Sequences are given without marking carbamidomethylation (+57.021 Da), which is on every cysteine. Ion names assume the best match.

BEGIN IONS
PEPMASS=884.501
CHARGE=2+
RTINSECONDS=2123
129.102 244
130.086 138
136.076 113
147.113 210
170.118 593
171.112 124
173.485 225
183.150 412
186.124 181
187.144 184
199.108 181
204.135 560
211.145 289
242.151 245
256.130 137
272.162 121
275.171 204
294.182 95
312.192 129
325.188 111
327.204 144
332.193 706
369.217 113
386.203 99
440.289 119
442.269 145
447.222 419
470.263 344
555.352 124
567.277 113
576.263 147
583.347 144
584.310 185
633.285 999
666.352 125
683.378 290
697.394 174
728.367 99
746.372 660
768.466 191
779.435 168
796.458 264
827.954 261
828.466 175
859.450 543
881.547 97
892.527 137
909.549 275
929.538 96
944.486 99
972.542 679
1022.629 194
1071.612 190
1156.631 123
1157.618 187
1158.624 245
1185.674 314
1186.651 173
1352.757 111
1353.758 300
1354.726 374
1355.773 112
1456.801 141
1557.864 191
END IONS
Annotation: {"129.10": "y1-H2O", "130.09": "y1-NH3", "147.11": "y1", "171.11": "internal LG", "183.15": "a2", "186.12": "y2-H2O", "199.11": "internal PT", "204.14": "y2", "211.15": "b2", "256.13": "internal PTG", "272.16": "internal GK(+86.04)", "275.17": "y3", "294.18": "b3-H2O", "312.19": "b3", "327.20": "internal NVL", "332.19": "y4", "369.22": "b4", "386.20": "internal GK(+86.04)N", "440.29": "internal NVLL", "447.22": "y5", "470.26": "internal PTGK(+86.04)", "555.35": "a5", "576.26": "y6", "583.35": "b5", "633.29": "y7", "683.38": "internal PTGK(+86.04)NV", "697.39": "b6", "728.37": "y8-H2O", "746.37": "y8", "768.47": "a7", "779.44": "y15++", "796.46": "b7", "827.95": "y16++", "859.45": "y9", "881.55": "a8", "892.53": "b8-NH3", "909.55": "b8", "972.54": "y10", "1022.63": "b9", "1071.61": "y11", "1456.80": "y14", "1557.86": "y15"}
Sequence: LPTGK(+86.04)NVLLLGEDGAGK [90%]
PTMs: hydroxyisobutyrylation on K5
Chemical formula: C78H134N20O26
Share of listed intensity explained: 72%
Cleavages seen: 16 of 16
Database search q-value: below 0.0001
Neutral mass: 1766.987 Da
Residues the ladder does not order: none

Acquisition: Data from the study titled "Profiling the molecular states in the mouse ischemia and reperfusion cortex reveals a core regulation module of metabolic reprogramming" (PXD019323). Source species: Mus musculus. The peptides result from digestion with trypsin. Fragment spectra were generated by HCD and measured on Q Exactive Plus.